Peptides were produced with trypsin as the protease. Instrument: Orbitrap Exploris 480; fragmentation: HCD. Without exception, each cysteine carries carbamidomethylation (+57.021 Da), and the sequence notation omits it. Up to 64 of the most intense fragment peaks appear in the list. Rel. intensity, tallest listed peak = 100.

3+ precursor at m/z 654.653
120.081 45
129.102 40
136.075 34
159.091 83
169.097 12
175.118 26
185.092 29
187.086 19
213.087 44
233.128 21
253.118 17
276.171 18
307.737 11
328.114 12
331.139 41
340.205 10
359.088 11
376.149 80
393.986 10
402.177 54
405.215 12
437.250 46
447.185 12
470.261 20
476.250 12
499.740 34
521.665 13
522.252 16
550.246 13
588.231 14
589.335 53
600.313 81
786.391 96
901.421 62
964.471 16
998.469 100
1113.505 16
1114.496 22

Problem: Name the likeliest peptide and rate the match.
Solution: FKELAPYDPDWYYVR 99%

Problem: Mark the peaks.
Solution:
m/z 120.081: imm(F)
m/z 136.075: imm(Y)
m/z 159.091: imm(W)
m/z 169.097: AP internal
m/z 175.118: y1
m/z 185.092: DP-CO internal
m/z 213.087: DP internal
m/z 276.171: b2
m/z 328.114: DPD internal
m/z 376.149: PYD internal
m/z 405.215: b3
m/z 437.250: y3
m/z 447.185: APYD internal
m/z 499.740: y7(2+)
m/z 588.231: PYDPD internal
m/z 589.335: b5
m/z 600.313: y4
m/z 786.391: y5
m/z 901.421: y6
m/z 964.471: b8
m/z 998.469: y7
m/z 1113.505: y8

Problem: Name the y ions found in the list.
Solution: y1, y3, y4, y5, y6, y7 and y8.